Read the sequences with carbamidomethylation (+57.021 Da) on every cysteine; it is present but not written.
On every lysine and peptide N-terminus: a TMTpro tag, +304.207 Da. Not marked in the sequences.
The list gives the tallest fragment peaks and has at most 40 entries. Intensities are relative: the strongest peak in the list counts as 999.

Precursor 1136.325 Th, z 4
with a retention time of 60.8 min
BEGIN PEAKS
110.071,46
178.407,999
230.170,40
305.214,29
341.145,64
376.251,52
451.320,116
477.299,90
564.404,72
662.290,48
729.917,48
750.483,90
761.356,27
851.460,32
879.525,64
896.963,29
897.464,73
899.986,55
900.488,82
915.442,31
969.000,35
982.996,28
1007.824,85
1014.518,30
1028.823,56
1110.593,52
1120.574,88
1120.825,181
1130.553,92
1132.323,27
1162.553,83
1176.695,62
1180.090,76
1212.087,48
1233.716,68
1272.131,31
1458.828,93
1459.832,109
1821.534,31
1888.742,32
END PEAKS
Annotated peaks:
- y_1+ +K, 451.320
- y_2+ +L, 564.404
- y_3+ +W, 750.483
- y_4+ +E, 879.525
- y_7+ +PSL, 1176.695
- y_8+ +G, 1233.716
- y_10+ +PQ, 1458.828
- y_10++, 729.917
- y_13++ +PQD, 899.986
- b_1+ +A, 376.251
- b_2+ +T, 477.299
- b_5+ +PYN, 851.460
- b_6+ +Y, 1014.518
- b_13++, 896.963
- PQD internal, 341.145
- PSHPQD internal, 662.290
- imm(H), 110.071
- tag ion, 305.214
- b_13++ 13C, 897.464
- y_13++ 13C, 900.488
- y_10+ 13C, 1459.832
Proposed sequence: ATPYNYPVPVRDDGNM[+15.9949]PDVPSHPQDPQGPSLEWLK picked at isotope +1, probability 0.50; alternatively ATPYNYPVPVRDDGN[+0.9840]M[+15.9949]PDVPSHPQDPQGPSLEWLK, probability 0.40
Protein: NADH dehydrogenase [ubiquinone] 1 alpha subcomplex subunit 3 (NDUFA3, O95167)
Residues: 48-82
Protein's organism: Homo sapiens
Precursor neutral mass: 4541.271 Da (M+1 peak)

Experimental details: The biological source of the sample is Homo sapiens. Digestion protease: trypsin. Acquired on Orbitrap Fusion Lumos with HCD.